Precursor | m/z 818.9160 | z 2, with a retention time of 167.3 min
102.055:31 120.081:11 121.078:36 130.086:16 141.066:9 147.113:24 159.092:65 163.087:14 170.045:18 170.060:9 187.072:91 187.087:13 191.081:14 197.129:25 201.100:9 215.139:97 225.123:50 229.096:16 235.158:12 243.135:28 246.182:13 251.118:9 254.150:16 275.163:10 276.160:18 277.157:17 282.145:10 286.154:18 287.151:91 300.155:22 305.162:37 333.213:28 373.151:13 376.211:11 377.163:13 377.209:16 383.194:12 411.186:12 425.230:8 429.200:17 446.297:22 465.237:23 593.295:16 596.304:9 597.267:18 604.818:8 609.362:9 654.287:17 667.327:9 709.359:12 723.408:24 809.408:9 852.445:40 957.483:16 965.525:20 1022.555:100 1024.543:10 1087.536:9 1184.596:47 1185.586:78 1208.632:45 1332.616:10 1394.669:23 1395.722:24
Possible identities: {"ELGEWGLENYLSVK": "confident"}
Error: +1.8 ppm
Explained intensity: 54%
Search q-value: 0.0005
Protein's organism: Physcomitrium patens
Neutral mass: 1635.817 Da
Order taken from the database: E1-L2
Fragment matches:
102.055 31 a1
120.081 11 unassigned
121.078 36 unassigned
130.086 16 y1-NH3
141.066 9 unassigned
147.113 24 y1
159.092 65 immonium W
163.087 14 unassigned
170.045 18 unassigned
170.060 9 unassigned
187.072 91 int GE
187.087 13 unassigned
191.081 14 unassigned
197.129 25 unassigned
201.100 9 unassigned
215.139 97 a2
225.123 50 b2-H2O
229.096 16 unassigned
235.158 12 unassigned
243.135 28 b2
246.182 13 y2
251.118 9 unassigned
254.150 16 unassigned
275.163 10 unassigned
276.160 18 unassigned
277.157 17 int YL
282.145 10 b3-H2O
286.154 18 unassigned
287.151 91 unassigned
300.155 22 b3
305.162 37 unassigned
333.213 28 y3
373.151 13 int GEW
376.211 11 unassigned
377.163 13 unassigned
377.209 16 unassigned
383.194 12 unassigned
411.186 12 b4-H2O
425.230 8 unassigned
429.200 17 b4
446.297 22 y4
465.237 23 unassigned
593.295 16 unassigned
596.304 9 y10-NH3²⁺
597.267 18 b5-H2O
604.818 8 y10²⁺
609.362 9 y5
654.287 17 b6-H2O
667.327 9 unassigned
709.359 12 unassigned
723.408 24 y6
809.408 9 unassigned
852.445 40 y7
957.483 16 unassigned
965.525 20 y8
1022.555 100 y9
1024.543 10 unassigned
1087.536 9 unassigned
1184.596 47 unassigned
1185.586 78 unassigned
1208.632 45 y10
1332.616 10 unassigned
1394.669 23 unassigned
1395.722 24 unassigned

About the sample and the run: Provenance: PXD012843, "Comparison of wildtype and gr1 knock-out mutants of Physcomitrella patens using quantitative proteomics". Sample species: Physcomitrium patens. Sample conditions: material: protonema; treatment: low light; mixed genotypes: wild type background (plastid roGFP2 sensor line) and gr1 knockout. The proteins underwent trypsin digestion. Fragment spectra were generated by HCD and measured on Q Exactive.